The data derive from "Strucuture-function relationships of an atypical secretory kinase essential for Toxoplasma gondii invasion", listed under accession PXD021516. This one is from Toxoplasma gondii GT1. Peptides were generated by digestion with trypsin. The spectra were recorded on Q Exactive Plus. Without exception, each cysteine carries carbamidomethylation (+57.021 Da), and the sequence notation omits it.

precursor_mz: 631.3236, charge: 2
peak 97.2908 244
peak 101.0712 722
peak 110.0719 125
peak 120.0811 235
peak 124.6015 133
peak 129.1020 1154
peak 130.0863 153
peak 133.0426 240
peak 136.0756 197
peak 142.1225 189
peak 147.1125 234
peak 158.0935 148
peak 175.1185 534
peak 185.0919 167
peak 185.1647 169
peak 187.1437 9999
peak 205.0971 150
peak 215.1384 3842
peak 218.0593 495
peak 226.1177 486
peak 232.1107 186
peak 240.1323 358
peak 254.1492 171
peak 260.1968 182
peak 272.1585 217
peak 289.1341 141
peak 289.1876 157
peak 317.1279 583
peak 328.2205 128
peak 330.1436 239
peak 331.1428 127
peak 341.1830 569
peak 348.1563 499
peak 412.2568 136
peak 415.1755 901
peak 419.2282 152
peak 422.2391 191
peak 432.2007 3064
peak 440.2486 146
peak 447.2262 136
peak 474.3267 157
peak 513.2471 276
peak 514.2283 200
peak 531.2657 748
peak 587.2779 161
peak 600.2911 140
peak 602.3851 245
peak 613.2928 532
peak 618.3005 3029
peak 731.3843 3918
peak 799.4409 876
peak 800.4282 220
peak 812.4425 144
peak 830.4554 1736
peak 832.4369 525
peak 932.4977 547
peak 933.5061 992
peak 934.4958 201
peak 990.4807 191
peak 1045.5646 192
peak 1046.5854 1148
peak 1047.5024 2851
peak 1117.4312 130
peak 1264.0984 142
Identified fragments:
immonium C(cam)	133.0426
y1-17	158.0935
y1	175.1185
a2	187.1437
b2	215.1384
internal-GC	218.0593
b3-18	254.1492
b3	272.1585
internal-GCV	317.1279
internal-LGC	331.1428
y3-17	415.1755
y3	432.2007
b5-18	513.2471
y5-18	600.2911
y5	618.3005
y8	990.4807
y9	1047.5024
Candidate sequences:
1. TLGCVISVPCR - confident
Modifications: only the fixed ones; Matched intensity: 57%; Cleavages seen: 5 of 10; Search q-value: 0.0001; Protein match: DnaK family protein (TGGT1_226830, S7UXF0); Stretches of unproven order: T1-L2, C4-I6, S7-V8, P9-C10
Further peaks fit a co-eluting peptide: TIITNDGATILK, 2+, precursor 630.36. Ions: y1 147.1125, y2 260.1968, b3 328.2205, y4 474.3267, y6 602.3851, y9 932.4977